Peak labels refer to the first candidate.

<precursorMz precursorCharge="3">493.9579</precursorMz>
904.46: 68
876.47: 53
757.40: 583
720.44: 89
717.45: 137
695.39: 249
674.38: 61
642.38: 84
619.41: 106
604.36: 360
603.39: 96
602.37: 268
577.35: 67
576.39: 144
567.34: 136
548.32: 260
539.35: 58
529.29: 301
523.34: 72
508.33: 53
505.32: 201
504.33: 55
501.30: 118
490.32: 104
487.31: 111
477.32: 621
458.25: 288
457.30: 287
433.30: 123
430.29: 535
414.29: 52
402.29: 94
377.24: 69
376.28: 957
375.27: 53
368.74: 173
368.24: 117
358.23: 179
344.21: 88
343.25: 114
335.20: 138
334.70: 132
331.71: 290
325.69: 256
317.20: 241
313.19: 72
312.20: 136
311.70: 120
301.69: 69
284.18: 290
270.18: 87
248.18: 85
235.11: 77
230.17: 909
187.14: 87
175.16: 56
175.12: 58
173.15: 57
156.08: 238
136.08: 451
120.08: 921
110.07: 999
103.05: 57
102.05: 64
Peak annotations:
376.28  y1
477.32  y2
576.39  y3
344.21  b1
458.25  b2
529.29  b3
642.38  b4
757.40  b5
904.46  b6
501.30  a3
120.08  imm(F)
230.17  intact tag
Call: [+229.1629]-NNALDFVTK[+229.1629] [very high, 99%]
Molecular formula: C61[13C]8H112N14[15N]2O19 | Calculated mass: 1478.8499 Da | Precursor error: +1.3 ppm | Source protein: Apolipoprotein B-100 (APOB, P04114) | Location: 3213-3221 | Taxon: Homo sapiens | Order not shown by the fragments: none

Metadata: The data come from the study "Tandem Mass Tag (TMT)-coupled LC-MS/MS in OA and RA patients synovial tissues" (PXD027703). Sampled organism(s): Homo sapiens. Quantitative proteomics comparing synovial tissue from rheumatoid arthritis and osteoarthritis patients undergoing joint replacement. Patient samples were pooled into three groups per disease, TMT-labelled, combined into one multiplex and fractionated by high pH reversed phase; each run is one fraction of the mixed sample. Sample conditions: run type: fraction series; material: synovial tissue; mixed groups: rheumatoid arthritis pools and osteoarthritis pools; extract: high pH reversed-phase peptide fraction. The digest was prepared with trypsin. The instrument in this experiment was Q Exactive; ions were fragmented by HCD.